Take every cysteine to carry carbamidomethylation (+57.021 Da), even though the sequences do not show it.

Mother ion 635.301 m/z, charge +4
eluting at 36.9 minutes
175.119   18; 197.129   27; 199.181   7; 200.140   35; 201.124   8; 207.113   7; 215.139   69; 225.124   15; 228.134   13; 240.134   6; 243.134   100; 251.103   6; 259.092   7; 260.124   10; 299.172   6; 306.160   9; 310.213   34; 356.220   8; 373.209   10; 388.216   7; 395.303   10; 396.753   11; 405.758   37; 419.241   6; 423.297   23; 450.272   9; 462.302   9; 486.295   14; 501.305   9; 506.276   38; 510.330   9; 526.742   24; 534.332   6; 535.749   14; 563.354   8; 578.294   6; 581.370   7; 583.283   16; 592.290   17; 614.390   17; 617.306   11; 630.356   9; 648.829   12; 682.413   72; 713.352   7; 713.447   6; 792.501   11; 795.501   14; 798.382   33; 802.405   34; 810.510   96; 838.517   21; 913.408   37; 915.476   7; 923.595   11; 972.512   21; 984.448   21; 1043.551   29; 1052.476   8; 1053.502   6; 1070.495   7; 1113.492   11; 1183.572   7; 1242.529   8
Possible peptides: {"NKHGETSASASLLEEADYESLMR": "99%"}
Modified residues: none | Calculated mass: 2537.1704 Da | Matched intensity: 27%
Fragment annotation: 175.119: y1; 260.124: int. TSA; 306.160: y2; 356.220: int. LLE; 419.241: y3; 506.276: y4; 526.742: b11-H2O^2; 535.749: b11^2; 583.283: b12-H2O^2; 592.290: b12^2; 617.306: y5-H2O; 648.829: b13^2; 713.352: b14^2; 798.382: y6; 913.408: y7; 984.448: y8; 1052.476: b11-H2O; 1070.495: b11; 1113.492: y9; 1183.572: b12; 1242.529: y10

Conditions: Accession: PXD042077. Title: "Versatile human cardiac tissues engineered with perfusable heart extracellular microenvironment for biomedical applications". Taxonomy: Sus scrofa domesticus. Experimental condition: material: decellularized heart extracellular matrix hydrogel. Enzyme used for proteolysis: trypsin. The measurements used Q Exactive HF as the mass spectrometer and HCD for fragmentation.